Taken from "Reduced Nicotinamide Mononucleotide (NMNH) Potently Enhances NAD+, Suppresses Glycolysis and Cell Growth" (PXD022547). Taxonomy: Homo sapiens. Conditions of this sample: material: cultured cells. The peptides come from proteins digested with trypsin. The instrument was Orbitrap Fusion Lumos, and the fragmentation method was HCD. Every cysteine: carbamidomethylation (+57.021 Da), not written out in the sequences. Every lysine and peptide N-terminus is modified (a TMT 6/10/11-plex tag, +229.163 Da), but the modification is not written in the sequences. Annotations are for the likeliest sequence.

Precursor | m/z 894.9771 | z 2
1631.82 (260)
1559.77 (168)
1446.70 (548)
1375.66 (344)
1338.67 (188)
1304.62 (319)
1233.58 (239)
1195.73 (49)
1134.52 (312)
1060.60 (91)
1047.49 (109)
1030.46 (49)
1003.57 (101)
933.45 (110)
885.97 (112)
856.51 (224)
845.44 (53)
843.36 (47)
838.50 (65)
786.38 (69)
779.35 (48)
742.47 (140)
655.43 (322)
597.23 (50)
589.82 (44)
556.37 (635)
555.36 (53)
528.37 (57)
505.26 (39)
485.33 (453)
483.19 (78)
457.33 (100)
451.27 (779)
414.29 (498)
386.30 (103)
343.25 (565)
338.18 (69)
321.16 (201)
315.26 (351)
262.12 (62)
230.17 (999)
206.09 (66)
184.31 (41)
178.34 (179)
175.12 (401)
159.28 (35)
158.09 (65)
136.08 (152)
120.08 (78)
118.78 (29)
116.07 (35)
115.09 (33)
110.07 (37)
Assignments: 120.08: imm F | 136.08: imm Y | 158.09: y1-NH3 | 175.12: y1 | 230.17: intact tag | 262.12: int NF | 315.26: a1 | 321.16: y2-NH3 | 338.18: y2 | 343.25: b1 | 386.30: a2 | 414.29: b2 | 451.27: y3 | 457.33: a3 | 483.19: int FGYD | 485.33: b3 | 528.37: a4 | 556.37: b4 | 655.43: b5 | 742.47: b6 | 786.38: y6 | 838.50: b7-H2O | 856.51: b7 | 885.97: precursor-H2O++ | 933.45: y7 | 1003.57: b8 | 1030.46: y8-NH3 | 1047.49: y8 | 1060.60: b9 | 1134.52: y9 | 1233.58: y10 | 1304.62: y11 | 1338.67: b11 | 1375.66: y12 | 1446.70: y13
Possible sequences:
1. LAAAVSNFGYDLYR - 99%
Mods: only the fixed ones
Theoretical neutral mass: 1787.9409 Da
Precursor error: -0.7 ppm
Observed mass: 1787.940 Da
Residues the ladder does not order: Y10-D11